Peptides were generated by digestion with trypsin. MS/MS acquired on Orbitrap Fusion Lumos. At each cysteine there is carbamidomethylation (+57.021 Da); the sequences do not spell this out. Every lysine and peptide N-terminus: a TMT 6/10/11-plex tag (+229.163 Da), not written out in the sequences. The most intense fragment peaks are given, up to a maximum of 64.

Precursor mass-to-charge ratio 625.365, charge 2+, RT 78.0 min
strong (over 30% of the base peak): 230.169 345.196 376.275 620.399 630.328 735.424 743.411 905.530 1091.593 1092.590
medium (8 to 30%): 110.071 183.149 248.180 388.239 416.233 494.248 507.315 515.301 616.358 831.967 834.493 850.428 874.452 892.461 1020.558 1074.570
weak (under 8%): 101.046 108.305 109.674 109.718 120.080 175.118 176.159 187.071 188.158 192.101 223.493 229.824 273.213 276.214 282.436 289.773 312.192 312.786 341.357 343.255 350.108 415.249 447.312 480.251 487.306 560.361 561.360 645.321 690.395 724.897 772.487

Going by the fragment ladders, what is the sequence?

A precursor at m/z 625.365 with charge 2+ means a neutral mass of 1248.715 Da.

Reading the y ions from the C-terminus, with water plus a proton (19.018) as the start:
y1 376.275: +357.257 = K(+229.16)
y2 507.315: +131.040 = M
y3 620.399: +113.084 = L/I
y4 735.424: +115.025 = D
y5 834.493: +99.069 = V
y6 905.530: +71.037 = A
From the last y ion to the intact peptide (MH+): 344.19 = D with the terminal +229.16

With a proton (1.007) as the starting point, the b ladder from the N-terminus reads:
b1 345.196: +344.189 = D with the terminal +229.16
b2 416.233: +71.037 = A
b3 515.301: +99.068 = V
b4 630.328: +115.027 = D
b5 743.411: +113.083 = L/I
b6 874.452: +131.041 = M
From the final b ion to the full peptide (MH+, water subtracted): 357.26 = K(+229.16)

Sequence matched: DAVDLMK (theoretical mass 1248.715 Da). Caveat: nothing in these steps tells L from I.

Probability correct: 0.99
Matched peaks: 630.328 -> b4 | 230.169 -> whole tag | 620.399 -> y3 | 376.275 -> y1 | 345.196 -> b1 | 735.424 -> y4 | 743.411 -> b5 | 905.530 -> y6 | 416.233 -> b2 | 515.301 -> b3 | 507.315 -> y2 | 874.452 -> b6 | 616.358 -> precursor-H2O^2+ | 388.239 -> a2 | 834.493 -> y5 | 487.306 -> a3